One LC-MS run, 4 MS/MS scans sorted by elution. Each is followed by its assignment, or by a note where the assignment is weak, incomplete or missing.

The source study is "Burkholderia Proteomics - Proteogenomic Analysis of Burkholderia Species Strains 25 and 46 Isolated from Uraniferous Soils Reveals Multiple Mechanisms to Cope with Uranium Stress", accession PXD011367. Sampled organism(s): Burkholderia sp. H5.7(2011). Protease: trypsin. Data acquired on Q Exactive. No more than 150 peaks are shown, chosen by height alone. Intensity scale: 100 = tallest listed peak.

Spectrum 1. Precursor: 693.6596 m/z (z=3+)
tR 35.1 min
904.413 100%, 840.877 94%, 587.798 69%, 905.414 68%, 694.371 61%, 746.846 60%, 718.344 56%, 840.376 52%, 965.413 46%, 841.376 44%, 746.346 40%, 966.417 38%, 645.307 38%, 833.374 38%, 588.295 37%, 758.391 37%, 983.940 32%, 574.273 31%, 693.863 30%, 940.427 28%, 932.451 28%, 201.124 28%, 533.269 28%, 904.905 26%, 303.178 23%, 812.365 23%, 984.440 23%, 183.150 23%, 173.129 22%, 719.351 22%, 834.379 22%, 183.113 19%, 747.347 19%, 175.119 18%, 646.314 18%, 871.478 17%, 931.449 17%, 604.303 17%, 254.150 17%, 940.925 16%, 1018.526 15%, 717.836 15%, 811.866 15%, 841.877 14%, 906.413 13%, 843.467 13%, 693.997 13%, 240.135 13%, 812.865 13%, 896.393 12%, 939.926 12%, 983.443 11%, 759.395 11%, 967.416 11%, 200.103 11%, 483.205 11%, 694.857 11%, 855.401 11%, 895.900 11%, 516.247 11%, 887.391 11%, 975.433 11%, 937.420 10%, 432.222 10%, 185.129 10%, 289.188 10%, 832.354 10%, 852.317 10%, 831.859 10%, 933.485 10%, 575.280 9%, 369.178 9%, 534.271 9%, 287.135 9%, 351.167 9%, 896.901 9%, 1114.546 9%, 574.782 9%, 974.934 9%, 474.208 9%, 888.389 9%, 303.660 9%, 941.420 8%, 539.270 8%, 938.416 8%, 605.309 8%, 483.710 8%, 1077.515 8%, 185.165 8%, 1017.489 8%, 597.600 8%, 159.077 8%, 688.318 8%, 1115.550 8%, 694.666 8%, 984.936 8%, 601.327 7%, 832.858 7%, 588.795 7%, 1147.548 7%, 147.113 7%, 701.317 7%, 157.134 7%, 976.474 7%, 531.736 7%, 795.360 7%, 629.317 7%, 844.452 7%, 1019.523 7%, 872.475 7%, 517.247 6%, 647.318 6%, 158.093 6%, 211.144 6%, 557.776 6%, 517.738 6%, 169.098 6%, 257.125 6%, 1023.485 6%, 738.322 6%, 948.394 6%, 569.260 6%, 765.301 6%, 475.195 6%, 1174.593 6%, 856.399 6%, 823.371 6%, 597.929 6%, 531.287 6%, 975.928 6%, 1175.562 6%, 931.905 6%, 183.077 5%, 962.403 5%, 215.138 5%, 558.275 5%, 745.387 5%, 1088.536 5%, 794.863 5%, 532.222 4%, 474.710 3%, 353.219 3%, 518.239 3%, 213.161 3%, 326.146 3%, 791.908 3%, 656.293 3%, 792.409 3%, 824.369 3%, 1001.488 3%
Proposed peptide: no peptide assigned
Neutral mass: 2077.957 Da

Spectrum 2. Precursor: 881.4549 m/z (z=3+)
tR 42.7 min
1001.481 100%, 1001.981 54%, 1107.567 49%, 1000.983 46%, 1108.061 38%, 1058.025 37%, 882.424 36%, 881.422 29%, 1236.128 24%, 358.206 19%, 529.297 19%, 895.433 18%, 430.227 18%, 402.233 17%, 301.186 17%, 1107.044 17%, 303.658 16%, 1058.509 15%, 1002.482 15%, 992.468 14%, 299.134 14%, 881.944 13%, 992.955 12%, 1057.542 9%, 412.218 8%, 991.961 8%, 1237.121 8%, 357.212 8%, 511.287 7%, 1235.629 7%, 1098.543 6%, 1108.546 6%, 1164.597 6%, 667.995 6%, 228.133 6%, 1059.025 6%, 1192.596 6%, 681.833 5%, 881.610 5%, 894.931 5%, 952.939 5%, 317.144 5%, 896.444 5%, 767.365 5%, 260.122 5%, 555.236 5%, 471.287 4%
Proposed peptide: TASGIVIPDAAAEKPDQGEVLAIGPGK + a potassium ion in place of a proton (+37.956 Da) (site open)
Match probability: 0.40
Neutral mass: 2641.343 Da
Fragment annotation:
* 260.122 = b3
* 299.134 = b4-H2O
* 301.186 = y3
* 317.144 = b4
* 357.212 = internal-SGIV
* 358.206 = y4
* 402.233 = a5
* 412.218 = b5-H2O
* 430.227 = b5
* 471.287 = y5
* 511.287 = b6-H2O
* 529.297 = b6
* 681.833 = b14++
* 894.931 = y18++
* 992.468 = y20-NH3++
* 1000.983 = y20++
* 1001.481 = y20++ isotope
* 1001.981 = y20++ 2nd isotope
* 1002.482 = y20++ 3rd isotope
* 1098.543 = y22-NH3++
* 1107.044 = y22++
* 1235.629 = y25++

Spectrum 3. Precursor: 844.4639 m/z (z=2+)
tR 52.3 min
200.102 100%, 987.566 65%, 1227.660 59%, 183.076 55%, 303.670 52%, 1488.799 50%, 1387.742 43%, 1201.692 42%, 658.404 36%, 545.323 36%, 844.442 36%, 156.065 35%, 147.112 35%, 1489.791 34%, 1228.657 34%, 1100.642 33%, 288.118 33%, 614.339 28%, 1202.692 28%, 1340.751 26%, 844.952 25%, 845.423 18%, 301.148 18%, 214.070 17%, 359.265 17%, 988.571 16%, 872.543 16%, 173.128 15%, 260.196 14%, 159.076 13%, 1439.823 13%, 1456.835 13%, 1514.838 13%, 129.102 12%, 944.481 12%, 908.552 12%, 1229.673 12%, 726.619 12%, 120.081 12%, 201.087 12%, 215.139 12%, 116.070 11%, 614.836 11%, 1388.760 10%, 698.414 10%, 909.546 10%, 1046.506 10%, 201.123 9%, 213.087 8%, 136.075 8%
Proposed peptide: AQTGETLDTLLE(+57.02)VIK
Match probability: 0.90
From protein: Bacterial DNA-binding family protein (hupB, A0A081V8L5); Neutral mass: 1686.913 Da; Residues whose order the peaks leave open: A1-Q2, G4-E5, T9-L10
Fragment annotation:
* 129.102 = y1-H2O
* 147.112 = y1
* 159.076 = internal-TG
* 183.076 = b2-NH3
* 200.102 = b2
* 215.139 = internal-TL
* 260.196 = y2
* 288.118 = internal-TGE
* 301.148 = b3
* 359.265 = y3
* 545.323 = y4
* 658.404 = y5
* 872.543 = y7
* 987.566 = y8
* 988.571 = y8 isotope
* 1100.642 = y9
* 1201.692 = y10
* 1202.692 = y10 isotope
* 1387.742 = y12
* 1488.799 = y13
* 1489.791 = y13 isotope

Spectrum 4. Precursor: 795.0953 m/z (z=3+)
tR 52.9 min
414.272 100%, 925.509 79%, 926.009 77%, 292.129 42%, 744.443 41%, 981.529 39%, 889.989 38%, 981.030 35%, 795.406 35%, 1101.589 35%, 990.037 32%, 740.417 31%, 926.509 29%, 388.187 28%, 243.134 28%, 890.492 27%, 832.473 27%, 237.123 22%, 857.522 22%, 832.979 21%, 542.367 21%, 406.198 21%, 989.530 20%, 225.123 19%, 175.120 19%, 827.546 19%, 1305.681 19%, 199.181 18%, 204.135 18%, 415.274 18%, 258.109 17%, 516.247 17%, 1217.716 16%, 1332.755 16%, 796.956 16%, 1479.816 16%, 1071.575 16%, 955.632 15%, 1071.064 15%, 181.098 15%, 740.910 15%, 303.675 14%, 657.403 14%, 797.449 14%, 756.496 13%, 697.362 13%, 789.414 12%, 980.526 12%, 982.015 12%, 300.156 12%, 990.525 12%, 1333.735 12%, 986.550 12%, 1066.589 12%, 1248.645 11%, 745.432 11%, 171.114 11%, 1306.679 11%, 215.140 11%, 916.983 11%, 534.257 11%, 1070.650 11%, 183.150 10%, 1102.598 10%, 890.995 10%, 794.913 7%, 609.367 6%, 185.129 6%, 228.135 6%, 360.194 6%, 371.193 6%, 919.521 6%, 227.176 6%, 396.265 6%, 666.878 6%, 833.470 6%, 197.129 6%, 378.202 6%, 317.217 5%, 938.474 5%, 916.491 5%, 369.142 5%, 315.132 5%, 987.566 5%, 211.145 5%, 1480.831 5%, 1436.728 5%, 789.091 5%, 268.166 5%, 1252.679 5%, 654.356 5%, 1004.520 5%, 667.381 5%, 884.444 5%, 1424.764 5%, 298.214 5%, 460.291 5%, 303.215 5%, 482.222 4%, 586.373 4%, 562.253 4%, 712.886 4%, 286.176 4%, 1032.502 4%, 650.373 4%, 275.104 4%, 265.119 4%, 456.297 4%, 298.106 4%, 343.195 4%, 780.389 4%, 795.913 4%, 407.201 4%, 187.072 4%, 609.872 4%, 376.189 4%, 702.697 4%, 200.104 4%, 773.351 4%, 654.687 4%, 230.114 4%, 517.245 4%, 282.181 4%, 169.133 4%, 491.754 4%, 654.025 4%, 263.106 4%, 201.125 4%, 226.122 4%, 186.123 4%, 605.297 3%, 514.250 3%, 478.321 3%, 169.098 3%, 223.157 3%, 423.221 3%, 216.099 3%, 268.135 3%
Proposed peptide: (+27.99)-ITYQADALFDFDKATLKPLGK
Match probability: 0.45
Runners-up: IT(+27.99)YQADALFDFDKATLKPLGK (0.40)
Positional isomers that this scan does not fully resolve.
Neutral mass: 2382.264 Da
Fragment annotation, assuming the first:
* 171.114 = internal-LG
* 183.150 = internal-PL-CO
* 185.129 = internal-AL
* 186.123 = y2-H2O
* 187.072 = internal-AD
* 200.104 = internal-QA
* 204.135 = y2
* 211.145 = internal-PL
* 215.140 = a2
* 225.123 = b2-H2O
* 237.123 = internal-TY-CO
* 243.134 = b2
* 258.109 = internal-ADA
* 265.119 = internal-TY
* 268.166 = internal-PLG
* 286.176 = internal-ATL
* 292.129 = internal-YQ
* 300.156 = internal-DAL
* 315.132 = internal-QAD
* 317.217 = y3
* 371.193 = internal-ADAL
* 376.189 = internal-LFD
* 378.202 = a3
* 388.187 = b3-H2O
* 406.198 = b3
* 407.201 = b3 isotope
* 414.272 = y4
* 415.274 = y4 isotope
* 478.321 = y9++
* 516.247 = b4-H2O
* 534.257 = b4
* 542.367 = y5
* 605.297 = b5
* 609.367 = y11++
* 609.872 = y11++ isotope
* 666.878 = y12++
* 667.381 = y12++ isotope
* 740.417 = y13++
* 756.496 = y7
* 773.351 = b7-H2O
* 789.091 = precursor-H2O+++
* 789.414 = precursor-NH3+++
* 796.956 = y14++
* 827.546 = y8
* 832.473 = y15++
* 832.979 = y15++ isotope
* 889.989 = y16++
* 890.492 = y16++ isotope
* 890.995 = y16++ 2nd isotope
* 916.491 = y17-H2O++
* 916.983 = y17-NH3++
* 925.509 = y17++
* 926.009 = y17++ isotope
* 926.509 = y17++ 2nd isotope
* 955.632 = y9
* 980.526 = y18-H2O++
* 981.030 = y18-NH3++
* 981.529 = y18-NH3++ isotope
* 989.530 = y18++
* 990.037 = y18++ isotope
* 1070.650 = y10
* 1071.064 = y19++
* 1071.575 = y19++ isotope
* 1217.716 = y11
* 1332.755 = y12
* 1479.816 = y13
* 1480.831 = y13 isotope